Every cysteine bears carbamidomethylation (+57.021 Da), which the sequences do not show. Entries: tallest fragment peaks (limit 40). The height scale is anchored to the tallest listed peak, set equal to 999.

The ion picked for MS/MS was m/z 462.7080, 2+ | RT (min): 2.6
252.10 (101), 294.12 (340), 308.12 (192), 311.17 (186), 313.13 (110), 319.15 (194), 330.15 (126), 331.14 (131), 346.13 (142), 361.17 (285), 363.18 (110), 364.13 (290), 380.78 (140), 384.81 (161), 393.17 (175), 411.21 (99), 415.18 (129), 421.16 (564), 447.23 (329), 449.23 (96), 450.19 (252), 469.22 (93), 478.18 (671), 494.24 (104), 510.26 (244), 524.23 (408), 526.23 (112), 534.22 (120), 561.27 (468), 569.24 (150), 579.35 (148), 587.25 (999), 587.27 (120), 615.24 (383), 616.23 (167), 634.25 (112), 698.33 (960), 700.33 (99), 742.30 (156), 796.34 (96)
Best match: MMTGGHYK (confidence 75%)
Precursor neutral mass: 923.401 Da
Ions assigned: y3 447.23, y5 561.27, b3 364.13, b4 421.16, b5 478.18, b6 615.24, b6^2 308.12, b3-18 346.13

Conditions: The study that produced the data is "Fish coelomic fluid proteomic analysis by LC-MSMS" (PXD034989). The proteins were cleaved with trypsin. Analysis was carried out on timsTOF Pro.